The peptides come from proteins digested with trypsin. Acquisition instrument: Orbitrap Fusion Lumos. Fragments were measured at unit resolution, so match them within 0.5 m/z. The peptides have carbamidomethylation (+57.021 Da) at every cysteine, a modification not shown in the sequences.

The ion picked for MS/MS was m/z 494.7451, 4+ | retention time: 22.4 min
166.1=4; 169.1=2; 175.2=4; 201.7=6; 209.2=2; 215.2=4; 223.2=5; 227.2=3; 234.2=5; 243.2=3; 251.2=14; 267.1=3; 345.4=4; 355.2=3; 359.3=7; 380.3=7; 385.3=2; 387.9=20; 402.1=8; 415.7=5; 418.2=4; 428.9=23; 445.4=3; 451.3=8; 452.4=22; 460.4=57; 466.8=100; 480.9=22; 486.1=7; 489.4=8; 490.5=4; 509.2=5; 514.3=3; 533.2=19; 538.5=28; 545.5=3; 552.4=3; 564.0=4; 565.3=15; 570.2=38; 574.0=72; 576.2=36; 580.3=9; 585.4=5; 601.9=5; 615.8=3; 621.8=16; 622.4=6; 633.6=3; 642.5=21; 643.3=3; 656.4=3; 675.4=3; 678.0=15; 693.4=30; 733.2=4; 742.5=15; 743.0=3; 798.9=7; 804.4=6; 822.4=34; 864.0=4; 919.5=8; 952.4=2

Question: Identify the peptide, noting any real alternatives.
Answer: LHELEAHADADTAAEARR
Reliability: high

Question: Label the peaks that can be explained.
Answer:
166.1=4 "?"; 169.1=2 "?"; 175.2=4 "y1"; 201.7=6 "?"; 209.2=2 "?"; 215.2=4 "?"; 223.2=5 "a2"; 227.2=3 "?"; 234.2=5 "?"; 243.2=3 "?"; 251.2=14 "b2"; 267.1=3 "?"; 345.4=4 "?"; 355.2=3 "?"; 359.3=7 "?"; 380.3=7 "b3"; 385.3=2 "?"; 387.9=20 "y7++"; 402.1=8 "?"; 415.7=5 "?"; 418.2=4 "?"; 428.9=23 "y12+++"; 445.4=3 "?"; 451.3=8 "?"; 452.4=22 "y13+++"; 460.4=57 "?"; 466.8=100 "?"; 480.9=22 "y9++"; 486.1=7 "?"; 489.4=8 "?"; 490.5=4 "?"; 509.2=5 "?"; 514.3=3 "?"; 533.2=19 "y15+++"; 538.5=28 "y10++"; 545.5=3 "?"; 552.4=3 "?"; 564.0=4 "?"; 565.3=15 "?"; 570.2=38 "?"; 574.0=72 "y11++"; 576.2=36 "y16+++"; 580.3=9 "?"; 585.4=5 "?"; 601.9=5 "b11++"; 615.8=3 "?"; 621.8=16 "y17+++"; 622.4=6 "b5"; 633.6=3 "?"; 642.5=21 "y12++"; 643.3=3 "?"; 656.4=3 "y6-NH3"; 675.4=3 "b6-H2O"; 678.0=15 "y13++"; 693.4=30 "b6"; 733.2=4 "?"; 742.5=15 "y14++"; 743.0=3 "?"; 798.9=7 "y15++"; 804.4=6 "?"; 822.4=34 "?"; 864.0=4 "?"; 919.5=8 "?"; 952.4=2 "?"

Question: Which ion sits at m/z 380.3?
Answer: The ion observed at m/z 380.3 is b3. It represents the first 3 residues (LHE), charge 1+.

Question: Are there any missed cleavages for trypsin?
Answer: Missed cleavages: 1; C-terminal to R17.